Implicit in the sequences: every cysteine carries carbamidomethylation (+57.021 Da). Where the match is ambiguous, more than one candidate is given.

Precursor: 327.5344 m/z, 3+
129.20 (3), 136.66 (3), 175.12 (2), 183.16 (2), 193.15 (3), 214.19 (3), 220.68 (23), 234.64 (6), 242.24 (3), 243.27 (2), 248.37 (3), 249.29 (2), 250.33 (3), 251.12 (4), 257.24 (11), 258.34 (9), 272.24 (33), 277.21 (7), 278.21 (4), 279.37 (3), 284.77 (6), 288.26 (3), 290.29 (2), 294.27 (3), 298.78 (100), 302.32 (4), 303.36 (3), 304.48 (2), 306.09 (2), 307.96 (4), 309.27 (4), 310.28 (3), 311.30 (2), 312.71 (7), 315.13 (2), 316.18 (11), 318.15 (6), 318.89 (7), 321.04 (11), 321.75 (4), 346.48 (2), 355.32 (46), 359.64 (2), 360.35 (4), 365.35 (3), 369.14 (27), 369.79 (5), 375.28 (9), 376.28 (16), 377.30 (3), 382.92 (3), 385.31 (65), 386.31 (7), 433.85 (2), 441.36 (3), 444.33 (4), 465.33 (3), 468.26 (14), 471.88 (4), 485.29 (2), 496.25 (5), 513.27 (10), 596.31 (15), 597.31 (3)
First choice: KEPIQIPR [very high, 99%]
Modified residues: none | Chemical formula: C44H77N13O12 | Monoisotopic mass: 979.5815 Da | Matched intensity: 54% | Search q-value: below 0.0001 | Measured neutral mass: 979.581 Da | Residues the ladder does not order: K1-I4
Fragment ions:
298.78: b5++
385.31: y3
355.32: b3 or b6++
272.24: y2
596.31: b5
468.26: b4
257.24: y4++
513.27: y4
386.31: y3 isotope
597.31: b5 isotope
175.12: y1

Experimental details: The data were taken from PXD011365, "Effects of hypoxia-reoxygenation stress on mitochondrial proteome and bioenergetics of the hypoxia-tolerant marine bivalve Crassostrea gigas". The biological source of the sample is Magallana gigas. Sample conditions: material: gill mitochondria; extract: phosphoprotein-enriched mitochondrial proteins. Proteolysis: trypsin. Fragment masses are of low resolution, good to about 0.5 m/z.